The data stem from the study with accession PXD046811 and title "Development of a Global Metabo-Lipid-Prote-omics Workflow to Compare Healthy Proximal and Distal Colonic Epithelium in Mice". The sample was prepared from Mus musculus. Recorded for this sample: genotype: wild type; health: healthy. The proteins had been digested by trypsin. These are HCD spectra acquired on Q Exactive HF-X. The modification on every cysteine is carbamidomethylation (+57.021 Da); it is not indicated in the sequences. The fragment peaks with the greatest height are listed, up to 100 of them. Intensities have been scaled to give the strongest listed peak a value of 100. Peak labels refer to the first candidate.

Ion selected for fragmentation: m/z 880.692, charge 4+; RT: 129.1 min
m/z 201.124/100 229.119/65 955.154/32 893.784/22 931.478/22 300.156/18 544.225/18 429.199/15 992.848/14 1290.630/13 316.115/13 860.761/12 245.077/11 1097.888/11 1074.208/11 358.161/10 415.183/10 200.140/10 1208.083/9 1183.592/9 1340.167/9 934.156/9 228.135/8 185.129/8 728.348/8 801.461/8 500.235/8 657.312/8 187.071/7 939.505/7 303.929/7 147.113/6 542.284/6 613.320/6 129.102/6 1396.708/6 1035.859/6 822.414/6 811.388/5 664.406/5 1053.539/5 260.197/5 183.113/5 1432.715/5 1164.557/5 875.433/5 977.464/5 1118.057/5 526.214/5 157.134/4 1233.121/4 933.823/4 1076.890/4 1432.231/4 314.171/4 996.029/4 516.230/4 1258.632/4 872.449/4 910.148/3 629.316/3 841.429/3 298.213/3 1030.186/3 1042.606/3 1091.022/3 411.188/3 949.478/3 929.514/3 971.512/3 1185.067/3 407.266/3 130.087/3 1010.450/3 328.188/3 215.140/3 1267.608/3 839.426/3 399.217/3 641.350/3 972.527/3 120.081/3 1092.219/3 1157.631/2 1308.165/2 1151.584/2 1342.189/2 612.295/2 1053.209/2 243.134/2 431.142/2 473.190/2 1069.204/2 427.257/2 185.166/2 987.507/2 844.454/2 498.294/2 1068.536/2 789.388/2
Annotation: 147.11 [y1]; 260.20 [y2]; 407.27 [y3]; 664.41 [y6]; 801.46 [y7]; 929.51 [y8]; 1042.61 [y9]; 1157.63 [y10]; 811.39 [y14²⁺]; 875.43 [y15²⁺]; 996.03 [y17²⁺]; 1053.54 [y18²⁺]; 1118.06 [y19²⁺]; 1183.59 [y20²⁺]; 789.39 [y20³⁺]; 1233.12 [y21²⁺]; 822.41 [y21³⁺]; 1290.63 [y22²⁺]; 860.76 [y22³⁺]; 1340.17 [y23²⁺]; 893.78 [y23³⁺]; 1396.71 [y24²⁺]; 931.48 [y24³⁺]; 1432.23 [y25²⁺]; 955.15 [y25³⁺]; 992.85 [y26³⁺]; 1035.86 [y27³⁺]; 1074.21 [y28³⁺]; 1097.89 [y29³⁺]; 229.12 [b2]; 300.16 [b3]; 415.18 [b4]; 544.23 [b5]; 657.31 [b6]; 728.35 [b7]; 841.43 [b8]; 129.10 [y1-H2O]; 130.09 [y1-NH3]; 987.51 [y17-NH3²⁺]; 1151.58 [y20-CH4SO²⁺]; 1258.63 [y22-CH4SO²⁺]; 1308.17 [y23-CH4SO²⁺]; 526.21 [b5-H2O]; 1267.61 [b12-H2O]; 201.12 [a2]; 516.23 [a5]; 629.32 [a6]; 157.13 [internal-LA-CO]; 185.13 [internal-LA]; 187.07 [internal-AD]; 215.14 [internal-EL-CO]; 243.13 [internal-EL]; 245.08 [internal-DE]; 298.21 [internal-LAL]; 314.17 [internal-ELA]; 316.12 [internal-ADE]; 328.19 [internal-LVD]; 358.16 [internal-DEL]; 427.26 [internal-ELAL]; 429.20 [internal-LADE]; 120.08 [immonium F]
What it could be:
1. DLADELALVDVMEDKLKGEMM[+15.9949]DLQHGSLFLK - uncertain
2. DLADELALVDVMEDKLKGEM[+15.9949]MDLQHGSLFLK - uncertain
The site of the modification is ambiguous.
Protein match: L-lactate dehydrogenase A chain (Ldha, P06151); Residues: 43-73